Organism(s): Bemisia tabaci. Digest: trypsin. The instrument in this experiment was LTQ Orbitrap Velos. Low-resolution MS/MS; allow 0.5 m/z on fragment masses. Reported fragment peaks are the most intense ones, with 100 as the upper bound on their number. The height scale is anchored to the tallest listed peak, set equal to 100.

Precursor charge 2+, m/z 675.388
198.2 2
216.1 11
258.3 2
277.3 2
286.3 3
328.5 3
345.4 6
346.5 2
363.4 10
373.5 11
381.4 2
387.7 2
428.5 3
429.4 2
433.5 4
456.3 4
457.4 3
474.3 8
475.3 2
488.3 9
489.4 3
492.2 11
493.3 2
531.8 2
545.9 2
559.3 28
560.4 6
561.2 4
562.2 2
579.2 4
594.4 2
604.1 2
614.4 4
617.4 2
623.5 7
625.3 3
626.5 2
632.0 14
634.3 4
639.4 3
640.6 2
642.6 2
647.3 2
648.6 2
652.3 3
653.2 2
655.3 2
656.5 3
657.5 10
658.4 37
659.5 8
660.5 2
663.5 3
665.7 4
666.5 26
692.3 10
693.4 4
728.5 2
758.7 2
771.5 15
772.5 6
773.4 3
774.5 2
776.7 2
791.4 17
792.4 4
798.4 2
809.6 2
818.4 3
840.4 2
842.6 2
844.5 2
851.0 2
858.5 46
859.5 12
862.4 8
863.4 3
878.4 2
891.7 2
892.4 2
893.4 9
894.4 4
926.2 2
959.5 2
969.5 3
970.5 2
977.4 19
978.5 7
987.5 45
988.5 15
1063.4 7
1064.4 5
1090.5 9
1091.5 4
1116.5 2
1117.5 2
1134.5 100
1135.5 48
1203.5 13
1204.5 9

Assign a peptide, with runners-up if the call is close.
SKFESLVADLIK (near certain, 99%)

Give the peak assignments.
b2 216.1
b3 363.4
b4-H2O 474.3
b4-H2O M+1 475.3
y4 488.3
y4 M+1 489.4
b4 492.2
b4 M+1 493.3
y5 559.3
y5 M+1 560.4
b5 579.2
y11(2+) 632.0
y6 658.4
y6 M+1 659.5
precursor-H2O(2+) 666.5
b6 692.3
b6 M+1 693.4
y7 771.5
y7 M+1 772.5
b7 791.4
b7 M+1 792.4
y8-H2O 840.4
y8 858.5
y8 M+1 859.5
b8 862.4
b8 M+1 863.4
y9-H2O 969.5
b9 977.4
b9 M+1 978.5
y9 987.5
y9 M+1 988.5
b10 1090.5
b10 M+1 1091.5
y10 1134.5
y10 M+1 1135.5
b11 1203.5
b11 M+1 1204.5

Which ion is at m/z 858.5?
m/z 858.5 represents y8, namely the last 8 residues (SLVADLIK), charge 1+.

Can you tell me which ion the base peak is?
The signal at m/z 1134.5 is annotated y10: the last 10 residues (FESLVADLIK), charge 1+.

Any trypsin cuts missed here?
missed=1; after K2.

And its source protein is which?
Heat shock 70 kDa protein cognate 5 (BEMITA_LOCUS1721, A0A9P0C5N3), residues 354 to 365; it is shared, with other genes numbering 1.